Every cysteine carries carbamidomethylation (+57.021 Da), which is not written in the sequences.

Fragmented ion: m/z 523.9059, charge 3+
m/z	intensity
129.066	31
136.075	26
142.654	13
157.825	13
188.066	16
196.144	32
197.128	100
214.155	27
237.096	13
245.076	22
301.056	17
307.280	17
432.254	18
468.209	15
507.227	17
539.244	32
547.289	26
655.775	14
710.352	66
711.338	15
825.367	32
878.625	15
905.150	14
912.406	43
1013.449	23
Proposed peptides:
1. QIEDATSDYDREK (firm, 99%)
Mods: none | Monoisotopic mass: 1568.6954 Da | Precursor mass error: +0.3 ppm | Matched intensity: 55% | Cleavages seen: 6 of 12 | Neutral mass: 1568.696 Da | Residues whose order the peaks leave open: Q1-A5, R11-K13
Annotation: y3 +REK 432.254 | y4 +D 547.289 | y5 +Y 710.352 | y6 +D 825.367 | y7 +S 912.406 | y8 +T 1013.449 | y8 2+ 507.227 | y11-H2O 2+ 655.775 | b4-H2O 468.209 | b5-H2O 539.244 | a2 214.155 | internal ED 245.076 | Y immonium 136.075

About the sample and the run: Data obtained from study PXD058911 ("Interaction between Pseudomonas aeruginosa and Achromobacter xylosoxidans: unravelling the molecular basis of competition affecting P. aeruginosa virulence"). Species listed for the study: Pseudomonas aeruginosa and Achromobacter xylosoxidans. The proteins were cleaved with trypsin. What were the spectra measured on? Q Exactive HF.